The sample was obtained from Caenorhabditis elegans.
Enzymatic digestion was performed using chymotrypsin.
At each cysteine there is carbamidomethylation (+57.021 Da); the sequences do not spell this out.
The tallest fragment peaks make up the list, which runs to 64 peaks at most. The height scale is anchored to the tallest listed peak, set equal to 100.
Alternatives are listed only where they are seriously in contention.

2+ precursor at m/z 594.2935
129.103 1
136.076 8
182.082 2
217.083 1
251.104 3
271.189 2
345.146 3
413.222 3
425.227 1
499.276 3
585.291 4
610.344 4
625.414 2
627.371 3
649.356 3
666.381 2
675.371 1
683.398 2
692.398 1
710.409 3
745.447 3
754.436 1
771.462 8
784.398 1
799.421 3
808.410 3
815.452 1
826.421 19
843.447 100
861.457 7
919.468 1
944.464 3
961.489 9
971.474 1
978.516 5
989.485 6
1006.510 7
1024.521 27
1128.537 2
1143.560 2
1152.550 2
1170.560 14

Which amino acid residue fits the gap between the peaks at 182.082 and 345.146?
Subtraction gives 163.064, which matches the residue mass of tyrosine (Y) (163.063).

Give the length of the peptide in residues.
Length: 9 residues.

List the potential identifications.
RREGKTDYY
Reliability: 0.99

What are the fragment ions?
136.076 [Y immonium] | 182.082 [y1] | 217.083 [internal-TD] | 345.146 [y2] | 413.222 [b7-H2O 2+] | 425.227 [b3-NH3] | 499.276 [b4] | 585.291 [prec-H2O 2+] | 610.344 [b5-NH3] | 627.371 [b5] | 710.409 [b6-H2O] | 815.452 [a7] | 826.421 [b7-NH3] | 843.447 [b7] | 978.516 [a8] | 989.485 [b8-NH3] | 1006.510 [b8]

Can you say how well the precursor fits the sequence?
The mass error is -0.5 ppm, as the calculated m/z is 594.2938.

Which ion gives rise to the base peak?
Peak m/z 843.447 -> b7: the first 7 residues (RREGKTD), charge 1+.

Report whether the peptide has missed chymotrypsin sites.
1 skipped, after Y8.